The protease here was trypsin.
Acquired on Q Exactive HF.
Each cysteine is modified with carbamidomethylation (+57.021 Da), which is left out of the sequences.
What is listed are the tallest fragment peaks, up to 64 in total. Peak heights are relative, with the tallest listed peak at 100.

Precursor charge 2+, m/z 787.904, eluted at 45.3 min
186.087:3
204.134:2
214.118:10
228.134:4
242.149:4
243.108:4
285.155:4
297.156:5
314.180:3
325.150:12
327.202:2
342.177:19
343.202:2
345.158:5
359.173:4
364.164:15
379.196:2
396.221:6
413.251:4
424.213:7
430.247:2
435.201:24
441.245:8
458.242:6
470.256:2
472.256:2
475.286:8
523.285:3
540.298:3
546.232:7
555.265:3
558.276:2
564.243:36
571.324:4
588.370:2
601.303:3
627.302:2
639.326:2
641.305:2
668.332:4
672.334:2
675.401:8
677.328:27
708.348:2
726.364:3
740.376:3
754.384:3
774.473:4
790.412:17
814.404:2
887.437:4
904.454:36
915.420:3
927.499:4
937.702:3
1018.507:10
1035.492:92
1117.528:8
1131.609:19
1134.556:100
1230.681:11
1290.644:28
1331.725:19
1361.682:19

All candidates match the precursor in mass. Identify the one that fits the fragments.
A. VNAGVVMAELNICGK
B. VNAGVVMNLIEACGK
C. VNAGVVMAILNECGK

Answer: B
Matched b and y ions: 11 for A, 15 for B and 11 for C.

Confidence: near certain, 99%
Fragment matches: 186.09: NA internal | 204.13: y2 | 214.12: b2 | 228.13: NL internal | 243.11: NAG internal | 285.16: b3 | 314.18: a4 | 325.15: b4-NH3 | 327.20: AGVV internal | 342.18: b4 | 345.16: VMN internal | 359.17: MNL internal | 364.16: y3 | 413.25: a5 | 435.20: y4 | 441.25: b5 | 458.24: VMNL internal | 472.26: MNLI internal | 523.29: b6-NH3 | 546.23: y5-H2O | 564.24: y5 | 677.33: y6 | 790.41: y7 | 904.45: y8 | 1035.49: y9 | 1117.53: y10-NH3 | 1134.56: y10 | 1290.64: y12 | 1361.68: y13